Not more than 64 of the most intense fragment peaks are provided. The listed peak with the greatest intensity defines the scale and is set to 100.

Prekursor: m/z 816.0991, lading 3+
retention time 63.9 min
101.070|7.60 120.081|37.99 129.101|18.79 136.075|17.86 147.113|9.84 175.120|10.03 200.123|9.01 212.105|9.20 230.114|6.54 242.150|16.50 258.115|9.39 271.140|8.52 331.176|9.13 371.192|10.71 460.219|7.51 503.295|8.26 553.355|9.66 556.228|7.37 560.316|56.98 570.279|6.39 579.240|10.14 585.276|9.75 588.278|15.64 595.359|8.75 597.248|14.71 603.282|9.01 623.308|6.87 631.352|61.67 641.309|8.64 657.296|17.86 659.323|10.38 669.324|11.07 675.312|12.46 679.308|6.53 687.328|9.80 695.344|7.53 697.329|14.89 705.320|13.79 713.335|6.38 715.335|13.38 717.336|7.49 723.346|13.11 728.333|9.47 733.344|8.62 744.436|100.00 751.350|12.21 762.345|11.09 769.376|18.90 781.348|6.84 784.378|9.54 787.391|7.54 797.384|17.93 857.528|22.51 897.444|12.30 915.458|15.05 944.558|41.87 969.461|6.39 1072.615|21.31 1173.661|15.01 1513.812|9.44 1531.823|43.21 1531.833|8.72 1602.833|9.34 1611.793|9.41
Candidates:
1. LQEMTIQAPGGFTQSIIAGTLNR (very high, 99%)
Mods: none | Calculated monoisotopic mass: 2445.2686 Da | Error: +2.8 ppm | Backbone bonds with an ion: 13 of 22 | Observed mass: 2445.275 Da
Assigned peaks:
101.070|7.60 [Imm-Q] 120.081|37.99 [Imm-F] 129.101|18.79 [?] 136.075|17.86 [?] 147.113|9.84 [?] 175.120|10.03 [y1] 200.123|9.01 [?] 212.105|9.20 [PGG internal] 230.114|6.54 [TQ internal] 242.150|16.50 [b2] 258.115|9.39 [?] 271.140|8.52 [?] 331.176|9.13 [?] 371.192|10.71 [b3] 460.219|7.51 [PGGFT internal] 503.295|8.26 [y4] 553.355|9.66 [?] 556.228|7.37 [?] 560.316|56.98 [y5] 570.279|6.39 [?] 579.240|10.14 [?] 585.276|9.75 [b5-H2O] 588.278|15.64 [PGGFTQ internal] 595.359|8.75 [?] 597.248|14.71 [?] 603.282|9.01 [b5] 623.308|6.87 [?] 631.352|61.67 [y6] 641.309|8.64 [?] 657.296|17.86 [?] 659.323|10.38 [?] 669.324|11.07 [?] 675.312|12.46 [?] 679.308|6.53 [?] 687.328|9.80 [?] 695.344|7.53 [?] 697.329|14.89 [?] 705.320|13.79 [?] 713.335|6.38 [?] 715.335|13.38 [?] 717.336|7.49 [?] 723.346|13.11 [?] 728.333|9.47 [?] 733.344|8.62 [?] 744.436|100.00 [y7] 751.350|12.21 [?] 762.345|11.09 [?] 769.376|18.90 [?] 781.348|6.84 [?] 784.378|9.54 [?] 787.391|7.54 [?] 797.384|17.93 [?] 857.528|22.51 [y8] 897.444|12.30 [b8-H2O] 915.458|15.05 [b8] 944.558|41.87 [y9] 969.461|6.39 [?] 1072.615|21.31 [y10] 1173.661|15.01 [y11] 1513.812|9.44 [y15-H2O] 1531.823|43.21 [y15] 1531.833|8.72 [?] 1602.833|9.34 [?] 1611.793|9.41 [?]

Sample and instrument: Proteins were subjected to digestion with trypsin.